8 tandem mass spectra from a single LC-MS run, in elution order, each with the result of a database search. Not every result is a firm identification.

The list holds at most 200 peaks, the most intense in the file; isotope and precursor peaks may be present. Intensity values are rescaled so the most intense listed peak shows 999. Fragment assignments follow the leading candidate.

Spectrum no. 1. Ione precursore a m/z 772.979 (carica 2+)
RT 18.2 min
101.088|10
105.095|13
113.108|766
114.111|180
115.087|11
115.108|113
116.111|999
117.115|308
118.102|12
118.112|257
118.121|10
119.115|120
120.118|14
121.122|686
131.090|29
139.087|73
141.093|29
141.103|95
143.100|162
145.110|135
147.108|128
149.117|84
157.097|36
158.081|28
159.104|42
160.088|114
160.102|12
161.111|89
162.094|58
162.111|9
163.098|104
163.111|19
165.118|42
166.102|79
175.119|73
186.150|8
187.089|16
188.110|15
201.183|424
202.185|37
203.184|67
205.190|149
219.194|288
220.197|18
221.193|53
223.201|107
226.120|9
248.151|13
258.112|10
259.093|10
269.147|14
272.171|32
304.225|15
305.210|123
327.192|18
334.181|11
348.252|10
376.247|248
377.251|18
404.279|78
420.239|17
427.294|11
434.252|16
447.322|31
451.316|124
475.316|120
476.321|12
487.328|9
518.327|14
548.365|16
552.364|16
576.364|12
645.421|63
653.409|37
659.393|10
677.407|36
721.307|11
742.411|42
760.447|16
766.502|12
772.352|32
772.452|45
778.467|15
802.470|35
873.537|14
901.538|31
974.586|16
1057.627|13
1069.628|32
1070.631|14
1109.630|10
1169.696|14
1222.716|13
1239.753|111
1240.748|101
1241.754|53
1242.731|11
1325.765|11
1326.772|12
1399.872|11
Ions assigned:
mz,ion
451.316,y(1)
552.364,y(2)
653.409,y(3)
766.502,y(4)
1069.628,y(7)
376.247,b(1)
475.316,b(2)
576.364,b(3)
677.407,b(4)
778.467,b(5)
659.393,b(4)-H2O
760.447,b(5)-H2O
873.537,b(6)-H2O
974.586,b(7)-H2O
348.252,a(1)
447.322,a(2)
548.365,a(3)
305.210,intact tag
113.108,reporter
114.111,reporter
115.108,reporter
116.111,reporter
117.115,reporter
118.102,reporter
118.112,reporter
118.121,reporter
119.115,reporter
120.118,reporter
121.122,reporter
377.251,b(1) isotope
476.321,b(2) isotope
1070.631,y(7) isotope
Candidate: [iTRAQ8plex]-AVTTTLTTK[iTRAQ8plex] isolated at M+1 (0.99)

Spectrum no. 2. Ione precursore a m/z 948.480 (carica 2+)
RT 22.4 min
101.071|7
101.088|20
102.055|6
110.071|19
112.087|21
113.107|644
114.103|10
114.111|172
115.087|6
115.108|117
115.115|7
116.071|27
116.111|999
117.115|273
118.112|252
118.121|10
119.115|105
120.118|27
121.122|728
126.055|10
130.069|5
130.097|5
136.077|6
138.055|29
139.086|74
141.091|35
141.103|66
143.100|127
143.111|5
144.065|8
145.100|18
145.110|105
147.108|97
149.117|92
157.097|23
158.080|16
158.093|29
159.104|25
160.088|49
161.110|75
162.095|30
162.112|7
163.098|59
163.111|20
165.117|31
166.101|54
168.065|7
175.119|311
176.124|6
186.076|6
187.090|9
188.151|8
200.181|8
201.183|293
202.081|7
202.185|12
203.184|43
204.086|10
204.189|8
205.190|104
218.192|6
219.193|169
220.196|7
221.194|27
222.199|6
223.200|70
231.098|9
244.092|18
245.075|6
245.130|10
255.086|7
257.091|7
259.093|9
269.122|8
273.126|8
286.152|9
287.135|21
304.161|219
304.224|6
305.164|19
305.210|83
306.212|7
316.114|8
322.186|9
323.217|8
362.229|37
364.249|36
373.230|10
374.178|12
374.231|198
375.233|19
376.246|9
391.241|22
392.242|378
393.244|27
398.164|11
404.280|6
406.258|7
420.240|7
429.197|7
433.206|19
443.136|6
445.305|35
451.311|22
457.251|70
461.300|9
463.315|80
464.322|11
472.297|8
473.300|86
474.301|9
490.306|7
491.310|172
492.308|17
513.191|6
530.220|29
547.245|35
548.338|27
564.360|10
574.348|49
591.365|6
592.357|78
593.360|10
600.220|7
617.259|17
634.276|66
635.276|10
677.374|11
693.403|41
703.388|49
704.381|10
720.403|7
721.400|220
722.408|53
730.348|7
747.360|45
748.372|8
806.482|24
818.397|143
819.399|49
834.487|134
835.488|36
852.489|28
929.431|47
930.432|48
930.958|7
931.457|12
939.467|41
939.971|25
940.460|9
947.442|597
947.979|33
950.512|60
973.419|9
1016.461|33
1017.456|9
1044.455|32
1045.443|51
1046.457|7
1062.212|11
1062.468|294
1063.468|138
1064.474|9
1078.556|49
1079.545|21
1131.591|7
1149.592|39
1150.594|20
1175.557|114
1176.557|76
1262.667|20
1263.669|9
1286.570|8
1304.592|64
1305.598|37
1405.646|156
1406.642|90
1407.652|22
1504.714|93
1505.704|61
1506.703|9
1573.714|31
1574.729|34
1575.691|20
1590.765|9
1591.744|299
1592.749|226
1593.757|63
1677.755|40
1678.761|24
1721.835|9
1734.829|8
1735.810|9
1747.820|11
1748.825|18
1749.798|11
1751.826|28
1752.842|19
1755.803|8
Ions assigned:
mz,ion
175.119,y(1)
304.161,y(2)
433.206,y(3)
547.245,y(4)
634.276,y(5)
747.360,y(6)
818.397,y(7)
1062.468,y(9)
1175.557,y(10)
1304.592,y(11)
1405.646,y(12)
1504.714,y(13)
392.242,b(1)
491.310,b(2)
592.357,b(3)
721.400,b(4)
834.487,b(5)
1078.556,b(7)
1149.592,b(8)
1262.667,b(9)
1721.835,b(13)
158.093,y(1)-NH3
286.152,y(2)-H2O
287.135,y(2)-NH3
530.220,y(4)-NH3
617.259,y(5)-NH3
929.431,y(8)-H2O
1044.455,y(9)-H2O
1045.443,y(9)-NH3
1286.570,y(11)-H2O
473.300,b(2)-H2O
574.348,b(3)-H2O
703.388,b(4)-H2O
1131.591,b(8)-H2O
364.249,a(1)
463.315,a(2)
564.360,a(3)
693.403,a(4)
939.467,parent-H2O++
202.081,SN internal
231.098,TE internal
244.092,NE internal
245.075,N[Deamidated]E internal
259.093,EE internal
316.114,N[Deamidated]EA internal
429.197,LN[Deamidated]EA internal
102.055,immonium E
112.087,immonium R-NH3
305.210,intact tag
113.107,reporter
114.103,reporter
114.111,reporter
115.108,reporter
115.115,reporter
116.111,reporter
117.115,reporter
118.112,reporter
118.121,reporter
119.115,reporter
120.118,reporter
121.122,reporter
176.124,y(1) isotope
305.164,y(2) isotope
306.212,intact tag isotope
393.244,b(1) isotope
464.322,a(2) isotope
474.301,b(2)-H2O isotope
593.360,b(3) isotope
635.276,y(5) isotope
722.408,b(4) isotope
819.399,y(7) isotope
835.488,b(5) isotope
930.432,y(8)-H2O isotope
939.971,parent-H2O++ isotope
1063.468,y(9) isotope
1064.474,y(9) 2nd isotope
1150.594,b(8) isotope
1176.557,y(10) isotope
1263.669,b(9) isotope
1305.598,y(11) isotope
1406.642,y(12) isotope
1407.652,y(12) 2nd isotope
1505.704,y(13) isotope
1506.703,y(13) 2nd isotope
Candidate: [iTRAQ8plex]-SVTELN[Deamidated]EALSNEER (0.90)

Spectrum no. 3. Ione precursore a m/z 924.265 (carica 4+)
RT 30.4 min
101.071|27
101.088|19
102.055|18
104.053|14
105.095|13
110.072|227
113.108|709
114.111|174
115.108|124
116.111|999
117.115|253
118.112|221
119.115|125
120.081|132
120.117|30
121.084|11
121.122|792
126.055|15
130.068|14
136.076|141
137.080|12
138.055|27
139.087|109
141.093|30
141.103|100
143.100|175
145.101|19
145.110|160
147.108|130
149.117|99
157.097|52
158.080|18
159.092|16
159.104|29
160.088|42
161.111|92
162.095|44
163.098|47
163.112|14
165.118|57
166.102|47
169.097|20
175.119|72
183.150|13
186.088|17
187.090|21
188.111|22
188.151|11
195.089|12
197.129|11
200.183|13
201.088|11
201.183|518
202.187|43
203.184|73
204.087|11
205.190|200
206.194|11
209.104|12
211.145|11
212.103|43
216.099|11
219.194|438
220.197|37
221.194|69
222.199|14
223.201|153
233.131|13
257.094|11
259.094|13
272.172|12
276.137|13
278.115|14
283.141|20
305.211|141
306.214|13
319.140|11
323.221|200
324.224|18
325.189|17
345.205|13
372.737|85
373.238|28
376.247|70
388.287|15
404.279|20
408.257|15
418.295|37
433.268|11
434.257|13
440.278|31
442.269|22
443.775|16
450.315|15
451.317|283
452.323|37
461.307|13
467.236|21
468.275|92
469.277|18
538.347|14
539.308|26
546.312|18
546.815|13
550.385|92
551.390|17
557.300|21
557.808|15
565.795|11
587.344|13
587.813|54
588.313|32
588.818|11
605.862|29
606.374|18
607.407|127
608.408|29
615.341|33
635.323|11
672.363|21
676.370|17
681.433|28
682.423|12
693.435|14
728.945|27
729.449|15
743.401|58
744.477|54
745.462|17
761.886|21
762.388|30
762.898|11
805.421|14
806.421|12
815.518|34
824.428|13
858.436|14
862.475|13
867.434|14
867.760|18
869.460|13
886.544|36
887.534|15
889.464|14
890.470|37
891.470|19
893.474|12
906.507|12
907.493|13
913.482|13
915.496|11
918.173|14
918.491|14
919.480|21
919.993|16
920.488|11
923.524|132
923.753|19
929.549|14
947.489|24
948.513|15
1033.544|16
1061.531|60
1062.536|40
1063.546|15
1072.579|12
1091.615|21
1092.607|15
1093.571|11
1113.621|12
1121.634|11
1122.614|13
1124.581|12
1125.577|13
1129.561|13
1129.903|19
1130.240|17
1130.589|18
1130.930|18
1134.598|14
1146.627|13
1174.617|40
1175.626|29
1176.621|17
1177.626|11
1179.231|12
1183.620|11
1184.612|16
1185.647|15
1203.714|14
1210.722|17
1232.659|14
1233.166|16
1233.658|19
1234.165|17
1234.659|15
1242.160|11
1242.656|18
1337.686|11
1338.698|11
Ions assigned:
mz,ion
451.317,y(1)
550.385,y(2)
607.407,y(3)
372.737,y(4)++
408.257,y(5)++
886.544,y(6)
443.775,y(6)++
1210.722,y(9)
605.862,y(9)++
929.549,y(12)++
468.275,b(1)
615.341,b(2)
672.363,b(3)
743.401,b(4)
890.470,b(5)
947.489,b(6)
1061.531,b(7)
1174.617,b(8)
1337.686,b(9)
1242.160,b(17)++
440.278,a(1)
587.344,a(2)
862.475,a(5)
1033.544,a(7)
1146.627,a(8)
319.140,FGN internal
102.055,immonium E
110.072,immonium H
136.076,immonium Y
305.211,intact tag
113.108,reporter
114.111,reporter
115.108,reporter
116.111,reporter
117.115,reporter
118.112,reporter
119.115,reporter
120.117,reporter
121.122,reporter
137.080,immonium Y isotope
306.214,intact tag isotope
373.238,y(4)++ isotope
452.323,y(1) isotope
469.277,b(1) isotope
551.390,y(2) isotope
608.408,y(3) isotope
891.470,b(5) isotope
1062.536,b(7) isotope
1063.546,b(7) 2nd isotope
1175.626,b(8) isotope
1176.621,b(8) 2nd isotope
1177.626,b(8) 3rd isotope
1242.656,b(17)++ isotope
1338.698,b(9) isotope
Candidate: [iTRAQ8plex]-YFGAFGNLYNAEAIK[iTRAQ8plex]TNPNIAAHGVK[iTRAQ8plex] isolated at M+1 (0.95)

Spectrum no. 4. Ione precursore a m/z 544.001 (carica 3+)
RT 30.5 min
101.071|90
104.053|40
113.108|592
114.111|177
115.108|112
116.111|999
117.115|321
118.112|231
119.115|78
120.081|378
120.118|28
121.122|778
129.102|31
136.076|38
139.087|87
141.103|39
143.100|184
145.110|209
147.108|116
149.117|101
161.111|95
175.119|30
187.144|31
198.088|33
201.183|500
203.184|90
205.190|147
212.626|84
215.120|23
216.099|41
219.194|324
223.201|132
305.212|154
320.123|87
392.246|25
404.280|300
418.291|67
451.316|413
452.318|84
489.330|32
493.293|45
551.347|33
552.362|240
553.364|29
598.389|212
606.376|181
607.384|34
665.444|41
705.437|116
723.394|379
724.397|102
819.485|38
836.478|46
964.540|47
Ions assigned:
mz,ion
451.316,y(1)
552.362,y(2)
665.444,y(3)
404.280,b(1)
551.347,b(2)
723.394,b(4)
836.478,b(5)
964.540,b(6)
320.123,FGD internal
101.071,immonium Q
305.212,intact tag
113.108,reporter
114.111,reporter
115.108,reporter
116.111,reporter
117.115,reporter
118.112,reporter
119.115,reporter
120.118,reporter
121.122,reporter
452.318,y(1) isotope
553.364,y(2) isotope
724.397,b(4) isotope
Candidate: [iTRAQ8plex]-VFGDLQLTK[iTRAQ8plex] isolated at M+1 (0.99)

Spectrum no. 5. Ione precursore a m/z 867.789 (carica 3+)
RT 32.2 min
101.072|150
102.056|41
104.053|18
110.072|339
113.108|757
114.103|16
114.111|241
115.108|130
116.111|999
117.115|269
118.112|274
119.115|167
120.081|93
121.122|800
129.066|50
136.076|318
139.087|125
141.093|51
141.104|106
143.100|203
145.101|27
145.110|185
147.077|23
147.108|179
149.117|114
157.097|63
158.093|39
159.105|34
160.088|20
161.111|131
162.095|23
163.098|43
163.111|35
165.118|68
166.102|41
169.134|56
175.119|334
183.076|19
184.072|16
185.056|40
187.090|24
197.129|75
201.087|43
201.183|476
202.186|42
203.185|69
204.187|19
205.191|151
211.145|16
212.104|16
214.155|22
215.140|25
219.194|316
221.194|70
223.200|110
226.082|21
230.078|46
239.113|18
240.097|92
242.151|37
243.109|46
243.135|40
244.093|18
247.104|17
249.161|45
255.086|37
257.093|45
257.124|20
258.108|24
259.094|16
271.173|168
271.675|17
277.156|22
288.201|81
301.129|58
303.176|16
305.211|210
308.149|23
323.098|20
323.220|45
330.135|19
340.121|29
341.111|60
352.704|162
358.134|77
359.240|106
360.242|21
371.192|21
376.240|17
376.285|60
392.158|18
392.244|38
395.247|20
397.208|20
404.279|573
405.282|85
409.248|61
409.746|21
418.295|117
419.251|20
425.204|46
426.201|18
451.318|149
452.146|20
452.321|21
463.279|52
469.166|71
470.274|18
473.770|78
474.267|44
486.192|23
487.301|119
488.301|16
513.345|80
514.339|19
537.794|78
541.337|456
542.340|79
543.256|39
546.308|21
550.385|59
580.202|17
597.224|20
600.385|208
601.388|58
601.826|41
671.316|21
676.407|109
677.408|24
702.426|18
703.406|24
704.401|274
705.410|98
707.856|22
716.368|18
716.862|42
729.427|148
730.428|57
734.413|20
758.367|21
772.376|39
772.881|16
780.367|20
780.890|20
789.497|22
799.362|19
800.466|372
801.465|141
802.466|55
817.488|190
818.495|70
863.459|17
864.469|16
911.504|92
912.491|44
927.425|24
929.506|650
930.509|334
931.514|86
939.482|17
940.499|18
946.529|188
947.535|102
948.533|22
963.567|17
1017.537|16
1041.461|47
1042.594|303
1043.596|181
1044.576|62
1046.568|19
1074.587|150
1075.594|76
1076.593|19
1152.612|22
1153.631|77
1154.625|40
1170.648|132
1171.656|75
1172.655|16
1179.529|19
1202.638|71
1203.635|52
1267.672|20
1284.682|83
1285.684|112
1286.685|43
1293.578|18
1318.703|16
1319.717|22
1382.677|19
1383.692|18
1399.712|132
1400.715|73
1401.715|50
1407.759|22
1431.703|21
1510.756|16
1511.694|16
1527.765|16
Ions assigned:
mz,ion
175.119,y(1)
288.201,y(2)
359.240,y(3)
487.301,y(4)
600.385,y(5)
729.427,y(6)
800.466,y(7)
929.506,y(8)
1042.594,y(9)
1170.648,y(10)
1285.684,y(11)
1399.712,y(12)
1527.765,y(13)
404.279,b(1)
541.337,b(2)
271.173,b(2)++
704.401,b(3)
352.704,b(3)++
817.488,b(4)
409.248,b(4)++
946.529,b(5)
473.770,b(5)++
1074.587,b(6)
537.794,b(6)++
1202.638,b(7)
601.826,b(7)++
1431.703,b(9)
716.368,b(9)++
158.093,y(1)-NH3
470.274,y(4)-NH3
911.504,y(8)-H2O
912.491,y(8)-NH3
1153.631,y(10)-NH3
1267.672,y(11)-H2O
1382.677,y(12)-NH3
1510.756,y(13)-NH3
707.856,b(9)-NH3++
376.285,a(1)
513.345,a(2)
676.407,a(3)
789.497,a(4)
183.076,EA-H2O internal
201.087,EA internal
214.155,QI-CO internal
215.140,LE-CO internal
230.078,NN[Deamidated] internal
240.097,EQ-H2O internal
242.151,QI internal
243.109,QN internal
243.135,LE internal
244.093,N[Deamidated]Q internal
249.161,YL-CO internal
257.124,QQ internal
258.108,EQ internal
277.156,YL internal
301.129,HY internal
358.134,QNN[Deamidated] internal
371.192,LEQ internal
486.192,QQNN[Deamidated] internal
543.256,HYLE internal
101.072,immonium Q
102.056,immonium E
110.072,immonium H
136.076,immonium Y
305.211,intact tag
113.108,reporter
114.103,reporter
114.111,reporter
115.108,reporter
116.111,reporter
117.115,reporter
118.112,reporter
119.115,reporter
121.122,reporter
271.675,b(2)++ isotope
360.242,y(3) isotope
405.282,b(1) isotope
409.746,b(4)++ isotope
474.267,b(5)++ isotope
488.301,y(4) isotope
542.340,b(2) isotope
601.388,y(5) isotope
677.408,a(3) isotope
705.410,b(3) isotope
730.428,y(6) isotope
801.465,y(7) isotope
802.466,y(7) 2nd isotope
818.495,b(4) isotope
930.509,y(8) isotope
931.514,y(8) 2nd isotope
947.535,b(5) isotope
948.533,b(5) 2nd isotope
1043.596,y(9) isotope
1075.594,b(6) isotope
1076.593,b(6) 2nd isotope
1154.625,y(10)-NH3 isotope
1171.656,y(10) isotope
1172.655,y(10) 2nd isotope
1203.635,b(7) isotope
1286.685,y(11) isotope
1383.692,y(12)-NH3 isotope
1400.715,y(12) isotope
1401.715,y(12) 2nd isotope
Candidate: [iTRAQ8plex]-VHYLEQQNN[Deamidated]QIEAEIQALR (0.55); or [iTRAQ8plex]-VHYLEQQN[Deamidated]NQIEAEIQALR (0.45)
Localization is not certain.

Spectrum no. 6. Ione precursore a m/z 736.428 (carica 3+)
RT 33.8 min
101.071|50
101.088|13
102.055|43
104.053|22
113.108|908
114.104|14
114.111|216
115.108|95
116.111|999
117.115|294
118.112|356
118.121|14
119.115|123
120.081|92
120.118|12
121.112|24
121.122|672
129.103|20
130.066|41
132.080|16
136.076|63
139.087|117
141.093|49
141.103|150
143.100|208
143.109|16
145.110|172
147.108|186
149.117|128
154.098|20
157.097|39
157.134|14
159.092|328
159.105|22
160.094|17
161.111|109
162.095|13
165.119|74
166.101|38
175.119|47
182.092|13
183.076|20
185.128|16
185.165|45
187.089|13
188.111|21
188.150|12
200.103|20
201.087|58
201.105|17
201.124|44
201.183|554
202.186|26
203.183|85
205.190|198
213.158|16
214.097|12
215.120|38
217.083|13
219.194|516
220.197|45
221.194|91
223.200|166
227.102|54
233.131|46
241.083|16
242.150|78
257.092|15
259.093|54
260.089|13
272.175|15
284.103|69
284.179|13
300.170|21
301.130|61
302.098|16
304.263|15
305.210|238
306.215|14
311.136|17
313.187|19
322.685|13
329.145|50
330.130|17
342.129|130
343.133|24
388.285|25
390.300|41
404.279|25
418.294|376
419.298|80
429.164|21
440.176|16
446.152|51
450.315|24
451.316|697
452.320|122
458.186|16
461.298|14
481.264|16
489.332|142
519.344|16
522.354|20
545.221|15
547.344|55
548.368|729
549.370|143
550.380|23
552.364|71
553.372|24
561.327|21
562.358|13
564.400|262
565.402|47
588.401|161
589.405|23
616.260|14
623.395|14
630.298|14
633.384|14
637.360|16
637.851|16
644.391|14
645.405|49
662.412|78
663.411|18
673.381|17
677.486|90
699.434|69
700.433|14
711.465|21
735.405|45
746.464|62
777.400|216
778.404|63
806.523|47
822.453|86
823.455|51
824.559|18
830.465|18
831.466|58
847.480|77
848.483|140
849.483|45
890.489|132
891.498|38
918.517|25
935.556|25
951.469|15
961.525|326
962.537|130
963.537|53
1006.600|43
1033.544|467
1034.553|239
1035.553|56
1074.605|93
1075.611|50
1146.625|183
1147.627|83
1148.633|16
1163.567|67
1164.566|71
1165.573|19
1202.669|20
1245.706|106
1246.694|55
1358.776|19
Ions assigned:
mz,ion
451.316,y(1)
548.368,y(2)
662.412,y(3)
848.483,y(4)
418.294,b(1)
489.332,b(2)
588.401,b(3)
847.480,b(6)
918.517,b(7)
1033.544,b(8)
1146.625,b(9)
1245.706,b(10)
1358.776,b(11)
831.466,y(4)-NH3
390.300,a(1)
260.089,GSD internal
302.098,DAD internal
159.092,immonium W
305.210,intact tag
113.108,reporter
114.104,reporter
114.111,reporter
115.108,reporter
116.111,reporter
117.115,reporter
118.112,reporter
118.121,reporter
119.115,reporter
120.118,reporter
121.112,reporter
121.122,reporter
160.094,immonium W isotope
306.215,intact tag isotope
419.298,b(1) isotope
452.320,y(1) isotope
549.370,y(2) isotope
589.405,b(3) isotope
663.411,y(3) isotope
849.483,y(4) isotope
1034.553,b(8) isotope
1035.553,b(8) 2nd isotope
1147.627,b(9) isotope
1148.633,b(9) 2nd isotope
Candidate: [iTRAQ8plex]-IAVGSDADIVIWNPK[iTRAQ8plex] isolated at M+1 (0.99)

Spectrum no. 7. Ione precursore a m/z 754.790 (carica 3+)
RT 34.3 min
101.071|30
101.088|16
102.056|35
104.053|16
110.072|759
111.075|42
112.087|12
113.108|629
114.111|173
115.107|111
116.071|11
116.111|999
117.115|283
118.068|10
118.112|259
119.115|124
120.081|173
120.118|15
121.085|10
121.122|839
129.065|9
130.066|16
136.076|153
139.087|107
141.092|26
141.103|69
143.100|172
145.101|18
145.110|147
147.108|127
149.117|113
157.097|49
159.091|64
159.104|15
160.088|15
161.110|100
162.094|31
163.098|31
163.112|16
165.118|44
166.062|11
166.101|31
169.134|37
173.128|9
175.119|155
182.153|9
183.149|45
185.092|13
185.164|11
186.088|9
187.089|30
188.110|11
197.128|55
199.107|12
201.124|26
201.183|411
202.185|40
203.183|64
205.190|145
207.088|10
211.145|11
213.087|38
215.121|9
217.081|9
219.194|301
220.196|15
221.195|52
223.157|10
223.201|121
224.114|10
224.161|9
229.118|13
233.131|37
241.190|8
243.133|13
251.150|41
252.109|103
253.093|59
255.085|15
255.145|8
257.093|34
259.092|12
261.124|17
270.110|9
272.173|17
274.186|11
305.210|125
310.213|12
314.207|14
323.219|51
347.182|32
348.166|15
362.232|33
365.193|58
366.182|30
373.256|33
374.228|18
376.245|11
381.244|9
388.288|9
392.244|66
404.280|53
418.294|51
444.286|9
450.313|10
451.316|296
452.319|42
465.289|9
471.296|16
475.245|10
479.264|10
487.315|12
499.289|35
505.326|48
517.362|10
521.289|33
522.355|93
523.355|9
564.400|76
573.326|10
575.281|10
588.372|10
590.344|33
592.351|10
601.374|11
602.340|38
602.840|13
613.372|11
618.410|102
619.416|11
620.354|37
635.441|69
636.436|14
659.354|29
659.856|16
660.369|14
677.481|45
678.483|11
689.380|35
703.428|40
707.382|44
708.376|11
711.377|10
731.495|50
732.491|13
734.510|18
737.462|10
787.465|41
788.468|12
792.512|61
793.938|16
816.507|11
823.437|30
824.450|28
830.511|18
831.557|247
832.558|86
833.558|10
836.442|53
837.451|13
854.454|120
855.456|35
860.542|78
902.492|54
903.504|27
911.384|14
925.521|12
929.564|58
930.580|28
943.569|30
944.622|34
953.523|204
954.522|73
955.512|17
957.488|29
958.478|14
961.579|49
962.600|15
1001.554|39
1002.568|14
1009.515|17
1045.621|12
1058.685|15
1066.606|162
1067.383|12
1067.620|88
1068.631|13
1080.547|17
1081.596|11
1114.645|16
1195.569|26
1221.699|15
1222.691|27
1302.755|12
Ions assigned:
mz,ion
451.316,y(1)
522.355,y(2)
635.441,y(3)
734.510,y(4)
831.557,y(5)
1058.685,y(7)
392.244,b(1)
521.289,b(2)
620.354,b(3)
707.382,b(4)
854.454,b(5)
953.523,b(6)
1066.606,b(7)
602.340,b(8)++
659.354,b(9)++
505.326,y(2)-NH3
618.410,y(3)-NH3
689.380,b(4)-H2O
836.442,b(5)-H2O
592.351,a(3)
310.213,LPV internal
365.193,IHN internal
102.056,immonium E
110.072,immonium H
305.210,intact tag
113.108,reporter
114.111,reporter
115.107,reporter
116.111,reporter
117.115,reporter
118.112,reporter
119.115,reporter
120.118,reporter
121.122,reporter
111.075,immonium H isotope
452.319,y(1) isotope
523.355,y(2) isotope
602.840,b(8)++ isotope
619.416,y(3)-NH3 isotope
659.856,b(9)++ isotope
832.558,y(5) isotope
833.558,y(5) 2nd isotope
837.451,b(5)-H2O isotope
855.456,b(5) isotope
954.522,b(6) isotope
Candidate: [iTRAQ8plex]-SEVSFVIHNLPVLAK[iTRAQ8plex] isolated at M+1 (0.99)

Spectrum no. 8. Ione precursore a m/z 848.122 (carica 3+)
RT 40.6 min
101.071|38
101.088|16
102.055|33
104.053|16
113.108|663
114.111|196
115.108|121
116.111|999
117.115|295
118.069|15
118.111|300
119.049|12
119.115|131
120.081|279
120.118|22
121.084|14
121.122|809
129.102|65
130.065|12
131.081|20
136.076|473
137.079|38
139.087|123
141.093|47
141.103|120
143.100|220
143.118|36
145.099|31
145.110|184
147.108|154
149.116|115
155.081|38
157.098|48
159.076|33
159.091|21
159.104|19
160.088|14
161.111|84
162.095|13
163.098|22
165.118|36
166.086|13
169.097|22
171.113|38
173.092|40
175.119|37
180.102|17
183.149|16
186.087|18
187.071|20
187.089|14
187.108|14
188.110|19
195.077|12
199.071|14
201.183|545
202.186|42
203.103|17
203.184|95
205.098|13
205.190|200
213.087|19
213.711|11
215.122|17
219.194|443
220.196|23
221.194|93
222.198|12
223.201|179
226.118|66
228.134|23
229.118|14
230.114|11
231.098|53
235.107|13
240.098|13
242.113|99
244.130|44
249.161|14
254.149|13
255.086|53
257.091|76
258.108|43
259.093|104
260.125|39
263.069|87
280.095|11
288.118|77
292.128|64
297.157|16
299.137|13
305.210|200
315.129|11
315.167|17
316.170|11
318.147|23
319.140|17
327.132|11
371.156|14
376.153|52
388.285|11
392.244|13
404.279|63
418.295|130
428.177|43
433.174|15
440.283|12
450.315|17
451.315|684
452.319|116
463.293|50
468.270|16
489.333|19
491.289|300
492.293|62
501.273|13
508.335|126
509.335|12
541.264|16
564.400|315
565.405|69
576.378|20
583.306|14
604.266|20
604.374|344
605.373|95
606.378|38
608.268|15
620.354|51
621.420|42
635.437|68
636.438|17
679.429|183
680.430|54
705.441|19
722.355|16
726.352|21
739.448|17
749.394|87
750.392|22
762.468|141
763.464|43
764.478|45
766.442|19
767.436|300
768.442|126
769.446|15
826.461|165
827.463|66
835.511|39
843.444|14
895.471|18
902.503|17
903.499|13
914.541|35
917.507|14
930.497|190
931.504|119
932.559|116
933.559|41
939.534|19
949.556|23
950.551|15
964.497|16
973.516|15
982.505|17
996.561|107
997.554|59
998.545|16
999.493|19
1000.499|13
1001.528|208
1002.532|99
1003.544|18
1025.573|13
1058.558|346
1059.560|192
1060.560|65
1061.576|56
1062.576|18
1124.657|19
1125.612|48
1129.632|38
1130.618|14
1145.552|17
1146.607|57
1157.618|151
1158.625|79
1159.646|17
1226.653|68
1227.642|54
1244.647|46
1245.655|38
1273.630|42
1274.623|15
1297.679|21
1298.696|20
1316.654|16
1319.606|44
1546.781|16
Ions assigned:
mz,ion
451.315,y(1)
564.400,y(2)
679.429,y(3)
826.461,y(4)
939.534,y(5)
996.561,y(6)
1125.612,y(7)
1226.653,y(8)
1297.679,y(9)
491.289,b(1)
604.374,b(2)
767.436,b(3)
930.497,b(4)
1001.528,b(5)
1058.558,b(6)
1157.618,b(7)
1244.647,b(8)
463.293,a(1)
576.378,a(2)
739.448,a(3)
902.503,a(4)
1129.632,a(7)
129.102,GV-CO internal
131.081,SA-CO internal
143.118,GI-CO internal
155.081,AT-H2O internal
157.098,GV internal
159.076,SA internal
169.097,VS-H2O internal
171.113,GI internal
173.092,AT internal
187.071,EG internal
187.108,VS internal
203.103,TE-CO internal
213.087,TE-H2O internal
228.134,AGV internal
229.118,DL internal
231.098,TE internal
235.107,YA internal
242.113,SAT-H2O internal
260.125,SAT internal
263.069,M[Oxidation]D internal
288.118,TEG internal
292.128,YAG internal
299.137,YY-CO internal
315.167,AGVS internal
318.147,GIM[Oxidation] internal
327.132,YY internal
376.153,IM[Oxidation]D internal
433.174,GIM[Oxidation]D internal
102.055,immonium E
104.053,immonium M
136.076,immonium Y
159.091,immonium W
305.210,intact tag
113.108,reporter
114.111,reporter
115.108,reporter
116.111,reporter
117.115,reporter
118.111,reporter
119.115,reporter
120.118,reporter
121.122,reporter
137.079,immonium Y isotope
452.319,y(1) isotope
492.293,b(1) isotope
565.405,y(2) isotope
605.373,b(2) isotope
606.378,b(2) 2nd isotope
680.430,y(3) isotope
768.442,b(3) isotope
769.446,b(3) 2nd isotope
827.463,y(4) isotope
903.499,a(4) isotope
931.504,b(4) isotope
1002.532,b(5) isotope
1003.544,b(5) 2nd isotope
1059.560,b(6) isotope
1060.560,b(6) 2nd isotope
1158.625,b(7) isotope
1245.655,b(8) isotope
Candidate: [iTRAQ8plex]-WIYYAGVSATEGIM[Oxidation]DLK[iTRAQ8plex] isolated at M+1 (0.99)

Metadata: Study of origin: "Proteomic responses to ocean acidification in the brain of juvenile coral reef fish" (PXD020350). This sample is of Acanthochromis polyacanthus origin. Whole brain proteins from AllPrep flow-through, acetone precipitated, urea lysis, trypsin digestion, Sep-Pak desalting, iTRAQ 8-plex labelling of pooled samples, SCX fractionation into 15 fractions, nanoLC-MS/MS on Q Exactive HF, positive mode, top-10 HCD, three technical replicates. The sample: material: whole brain; time: juvenile, 5 weeks old; extract: protein, tryptic peptides, SCX fractionated; mixed channels: control and elevated CO2 (short-term, long-term, inter-generational) for sensitive and tolerant parental phenotypes. Cleaved with trypsin. Instrument: Q Exactive HF.